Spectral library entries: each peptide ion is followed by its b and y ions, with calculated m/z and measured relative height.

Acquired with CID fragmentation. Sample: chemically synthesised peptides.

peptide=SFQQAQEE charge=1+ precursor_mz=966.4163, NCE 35
363.166 20 b3
405.162 30 y3
476.199 80 y4
491.225 90 b4
562.262 230 b5
604.257 150 y5
690.321 500 b6
819.363 999 b7

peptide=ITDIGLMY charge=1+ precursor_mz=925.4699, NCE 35
313.122 20 y2
330.166 30 b3
443.250 50 b4
483.227 40 y4
500.271 130 b5
596.311 70 y5
613.356 569 b6
711.338 40 y6
744.396 999 b7
812.386 10 y7

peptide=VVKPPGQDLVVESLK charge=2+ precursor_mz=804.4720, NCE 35
347.229 10 y3
424.292 10 b4
575.340 20 y5
592.830 30 y11 2+
641.356 999 y12 2+
705.404 330 y13 2+
706.425 70 b7
754.938 10 y14 2+
787.492 40 y7
821.452 10 b8
902.519 10 y8
1087.599 30 y10
1184.652 80 y11
1261.715 10 b12
1281.705 699 y12
1409.800 10 y13

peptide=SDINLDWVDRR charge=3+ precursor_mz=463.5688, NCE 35
166.114 10 y2 2+
175.119 30 y1
203.066 90 b2
316.150 20 b3
331.220 20 y2
366.201 50 y5 2+
423.714 60 y6 2+
430.193 20 b4
480.257 80 y7 2+
537.278 460 y8 2+
543.277 10 b5
593.820 999 y9 2+
651.333 80 y10 2+

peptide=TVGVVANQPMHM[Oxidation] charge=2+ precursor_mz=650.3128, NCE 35
201.123 40 b2
258.145 60 b3
303.112 60 y2
357.213 140 b4
434.153 20 y3
456.282 100 b5
472.210 60 y8 2+
521.744 30 y9 2+
527.319 60 b6
531.205 999 y4
550.255 160 y10 2+
567.790 80 b11 2+
599.789 10 y11 2+
641.362 80 b7
659.264 40 y5
769.420 310 b8
773.307 330 y6
844.344 539 y7
943.412 669 y8
997.514 30 b10
1042.481 20 y9
1099.502 190 y10
1134.572 60 b11

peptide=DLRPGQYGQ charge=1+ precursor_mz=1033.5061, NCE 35
385.219 20 b3
649.294 100 y6
805.395 30 y7
887.437 50 b8
918.479 999 y8

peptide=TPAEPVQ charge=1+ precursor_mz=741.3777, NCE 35
246.145 60 y2
270.145 40 b3
343.198 999 y3
399.187 460 b4
472.240 80 y4
496.240 50 b5
543.277 50 y5
595.309 779 b6
640.330 70 y6